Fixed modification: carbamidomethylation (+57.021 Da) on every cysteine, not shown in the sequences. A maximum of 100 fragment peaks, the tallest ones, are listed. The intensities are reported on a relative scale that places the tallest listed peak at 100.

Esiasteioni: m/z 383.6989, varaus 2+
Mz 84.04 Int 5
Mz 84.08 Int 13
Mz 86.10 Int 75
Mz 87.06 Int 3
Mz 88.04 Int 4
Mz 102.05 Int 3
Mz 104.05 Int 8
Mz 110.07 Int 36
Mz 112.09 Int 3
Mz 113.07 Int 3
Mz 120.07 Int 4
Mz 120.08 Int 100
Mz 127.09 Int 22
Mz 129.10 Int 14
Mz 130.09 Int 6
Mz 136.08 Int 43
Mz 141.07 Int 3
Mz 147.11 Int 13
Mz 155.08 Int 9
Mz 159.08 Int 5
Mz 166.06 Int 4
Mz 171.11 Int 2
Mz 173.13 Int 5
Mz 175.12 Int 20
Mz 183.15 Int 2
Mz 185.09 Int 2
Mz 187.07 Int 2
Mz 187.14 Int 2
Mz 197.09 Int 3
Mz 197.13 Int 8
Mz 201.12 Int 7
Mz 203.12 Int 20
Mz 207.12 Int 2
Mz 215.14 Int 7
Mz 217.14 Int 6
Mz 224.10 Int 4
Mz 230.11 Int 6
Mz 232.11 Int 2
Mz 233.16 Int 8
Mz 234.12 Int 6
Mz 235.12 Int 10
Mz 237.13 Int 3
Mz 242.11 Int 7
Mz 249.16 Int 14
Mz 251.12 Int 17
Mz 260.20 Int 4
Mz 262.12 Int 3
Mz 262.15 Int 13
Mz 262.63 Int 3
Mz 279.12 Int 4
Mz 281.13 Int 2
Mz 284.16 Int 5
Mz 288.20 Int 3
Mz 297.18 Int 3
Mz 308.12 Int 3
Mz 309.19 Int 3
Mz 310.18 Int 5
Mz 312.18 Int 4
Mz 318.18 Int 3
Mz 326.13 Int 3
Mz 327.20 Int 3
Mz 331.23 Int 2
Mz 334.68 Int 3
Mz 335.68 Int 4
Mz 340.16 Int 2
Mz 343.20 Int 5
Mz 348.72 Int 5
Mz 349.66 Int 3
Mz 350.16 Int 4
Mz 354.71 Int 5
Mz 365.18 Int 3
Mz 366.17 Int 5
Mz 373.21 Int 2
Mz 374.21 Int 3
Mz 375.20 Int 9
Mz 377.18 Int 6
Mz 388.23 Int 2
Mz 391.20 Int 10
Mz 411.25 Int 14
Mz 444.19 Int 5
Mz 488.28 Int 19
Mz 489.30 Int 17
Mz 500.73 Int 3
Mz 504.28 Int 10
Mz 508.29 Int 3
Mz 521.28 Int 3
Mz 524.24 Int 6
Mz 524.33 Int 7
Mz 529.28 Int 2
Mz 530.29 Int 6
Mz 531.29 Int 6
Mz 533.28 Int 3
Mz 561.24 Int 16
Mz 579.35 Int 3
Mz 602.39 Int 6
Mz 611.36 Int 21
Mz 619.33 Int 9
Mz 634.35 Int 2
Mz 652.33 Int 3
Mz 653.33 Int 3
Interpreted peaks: 147.11 -> y1 +K | 318.18 -> y3 +NG | 375.20 -> y4 +G | 488.28 -> y5 +I | 619.33 -> y6 +M | 279.12 -> b2 +FM | 129.10 -> y1-H2O | 130.09 -> y1-NH3 | 251.12 -> a2 | 84.08 -> imm. K-NH3 | 86.10 -> imm. L/I | 87.06 -> imm. N | 104.05 -> imm. M | 120.08 -> imm. F
Leading candidate: FMIGNGK (0.98)
Modifications: none
Formula: C34H55N9O9S
Calculated monoisotopic mass: 765.3843 Da
Intensity explained: 35%
Backbone bonds with an ion: 5 of 6
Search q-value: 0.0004

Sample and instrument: Sample species: Cricetulus griseus. Recorded for this sample: strain: CHO-K1 (monoclonal antibody producing); material: cells; medium: SFM-II; treatment: 37 °C (no shift). Digested with trypsin. Fragment spectra were generated by HCD and measured on Orbitrap Eclipse.